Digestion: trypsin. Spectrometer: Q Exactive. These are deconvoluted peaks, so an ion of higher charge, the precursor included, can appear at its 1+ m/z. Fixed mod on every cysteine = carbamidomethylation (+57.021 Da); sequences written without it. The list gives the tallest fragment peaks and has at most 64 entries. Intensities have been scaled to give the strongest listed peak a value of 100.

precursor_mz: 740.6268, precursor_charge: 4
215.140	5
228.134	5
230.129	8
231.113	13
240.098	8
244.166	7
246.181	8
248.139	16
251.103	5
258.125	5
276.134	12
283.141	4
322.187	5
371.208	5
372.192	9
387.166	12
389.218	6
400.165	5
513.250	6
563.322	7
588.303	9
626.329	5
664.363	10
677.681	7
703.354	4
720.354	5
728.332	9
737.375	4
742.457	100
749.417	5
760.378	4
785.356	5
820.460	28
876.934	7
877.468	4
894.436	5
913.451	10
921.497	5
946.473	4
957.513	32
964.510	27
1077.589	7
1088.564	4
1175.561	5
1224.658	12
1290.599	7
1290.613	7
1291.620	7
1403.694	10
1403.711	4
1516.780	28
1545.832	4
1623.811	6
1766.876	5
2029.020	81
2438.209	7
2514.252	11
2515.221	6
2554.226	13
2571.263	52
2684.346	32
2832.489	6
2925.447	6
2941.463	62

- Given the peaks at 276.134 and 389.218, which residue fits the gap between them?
  Observed 113.084, residue mass 113.084, matched to leucine or isoleucine (L/I).

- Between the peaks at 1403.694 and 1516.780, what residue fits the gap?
  The spacing comes out at 113.086. That corresponds to leucine or isoleucine (L/I), residue mass 113.084.

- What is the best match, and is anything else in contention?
  #1 QFLGGQDGKPGMNILIDSMHGVTGPYVK	near certain

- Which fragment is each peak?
  NI internal	228.134
y2	246.181
a2	248.139
b2-H2O	258.125
b2	276.134
b3-H2O	371.208
b3-NH3	372.192
b3	389.218
PGMN internal	400.165
PGMNI internal	513.250
y5	563.322
y11 2+	588.303
PGMNIL internal	626.329
y6	664.363
b7-H2O	728.332
b8-H2O	785.356
y8	820.460
b9-H2O	913.451
y9	957.513
y10	1088.564
y12	1290.613
y12 iso1	1291.620
y13	1403.694
y14	1516.780
b17-H2O	1766.876
y19	2029.020
y24	2514.252
y25-NH3	2554.226
y25	2571.263
y26	2684.346

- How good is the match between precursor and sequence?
  The expected m/z is 740.6256, making the error +1.7 ppm.